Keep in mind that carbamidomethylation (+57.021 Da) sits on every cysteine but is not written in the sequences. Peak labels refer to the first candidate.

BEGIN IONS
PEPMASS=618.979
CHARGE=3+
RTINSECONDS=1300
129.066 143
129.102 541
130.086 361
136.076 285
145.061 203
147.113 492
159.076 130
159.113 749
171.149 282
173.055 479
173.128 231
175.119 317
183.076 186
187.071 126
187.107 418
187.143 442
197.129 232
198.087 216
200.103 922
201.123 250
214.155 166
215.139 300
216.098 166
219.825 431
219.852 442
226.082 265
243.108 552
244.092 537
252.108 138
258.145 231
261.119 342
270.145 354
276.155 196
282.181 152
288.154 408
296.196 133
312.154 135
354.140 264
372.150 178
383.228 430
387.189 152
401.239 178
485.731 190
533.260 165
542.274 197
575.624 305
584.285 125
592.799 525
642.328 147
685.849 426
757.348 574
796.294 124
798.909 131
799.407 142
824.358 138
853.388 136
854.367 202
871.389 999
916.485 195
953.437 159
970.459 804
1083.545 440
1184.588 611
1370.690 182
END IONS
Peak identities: 129.102 is y(1)-H2O; 130.086 is y(1)-NH3; 145.061 is a(2); 147.113 is y(1); 159.076 is int DA-CO; 159.113 is int SV-CO; 173.055 is b(2); 173.128 is int IS-CO; 187.071 is int DA; 187.107 is int SV; 187.143 is int TL-CO; 197.129 is int TL-H2O; 200.103 is int AQ; 201.123 is int IS; 215.139 is int TL; 216.098 is a(3); 226.082 is b(3)-H2O; 244.092 is b(3); 252.108 is int NH; 258.145 is y(2)-H2O; 270.145 is int SVT-H2O; 276.155 is y(2); 288.154 is int SVT; 354.140 is b(4)-H2O; 372.150 is b(4); 387.189 is y(3)-NH3; 401.239 is int ISVT; 485.731 is y(8)^2; 533.260 is y(4); 542.274 is y(9)^2; 584.285 is y(10)-NH3^2; 592.799 is y(10)^2; 642.328 is y(11)^2; 685.849 is y(12)^2; 757.348 is y(6); 853.388 is y(7)-H2O; 854.367 is y(7)-NH3; 871.389 is y(7); 953.437 is y(8)-NH3; 970.459 is y(8); 1083.545 is y(9); 1184.588 is y(10); 1370.690 is y(12)
Peptide: GDAQISVTLVNHSEQEK, near certain
Bonds covered: 13 of 16
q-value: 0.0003

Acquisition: Enzymatic digestion was performed using trypsin. Fragmentation by HCD; spectra measured on Q Exactive HF.